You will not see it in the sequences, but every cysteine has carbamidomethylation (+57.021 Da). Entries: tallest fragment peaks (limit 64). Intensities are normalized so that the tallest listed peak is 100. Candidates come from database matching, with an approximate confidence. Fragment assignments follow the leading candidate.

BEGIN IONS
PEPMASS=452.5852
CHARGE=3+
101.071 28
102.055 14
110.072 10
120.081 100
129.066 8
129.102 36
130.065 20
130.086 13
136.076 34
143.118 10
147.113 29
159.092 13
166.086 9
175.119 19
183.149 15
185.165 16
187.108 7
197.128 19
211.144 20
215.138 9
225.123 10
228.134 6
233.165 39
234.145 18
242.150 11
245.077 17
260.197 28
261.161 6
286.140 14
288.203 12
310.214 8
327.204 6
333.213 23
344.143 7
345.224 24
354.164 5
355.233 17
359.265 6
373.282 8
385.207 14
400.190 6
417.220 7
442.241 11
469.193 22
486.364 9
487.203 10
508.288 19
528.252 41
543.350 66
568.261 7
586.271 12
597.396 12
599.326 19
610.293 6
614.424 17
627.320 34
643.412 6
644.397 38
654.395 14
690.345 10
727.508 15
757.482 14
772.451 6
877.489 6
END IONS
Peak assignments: 147.113 -> y1 +K, 234.145 -> y2 +S, 333.213 -> y3 +V, 543.350 -> y5 +PI, 487.203 -> b4, 586.271 -> b5 +V, 129.102 -> y1-H2O, 130.086 -> y1-NH3, 327.204 -> y6-H2O^2, 225.123 -> b2-H2O, 354.164 -> b3-H2O, 469.193 -> b4-H2O, 568.261 -> b5-H2O, 102.055 -> a1, 215.138 -> a2, 310.214 -> internal PIV, 344.143 -> internal EDV, 101.071 -> immonium Q
Ranked matches:
1. ELEDVVQPIVSK [99%]
Modified residues: none | Elemental formula: C60H102N14O21 | Precursor error: -0.5 ppm | Explained intensity: 29% | Bonds covered: 6 of 11 | Taxon: Nematostella vectensis | Measured neutral mass: 1354.734 Da

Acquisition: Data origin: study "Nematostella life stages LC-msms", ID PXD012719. Material from Nematostella vectensis was analysed. The digesting enzyme was trypsin. Instrument = Q Exactive. Note that fragments of known charge are reported as if singly charged.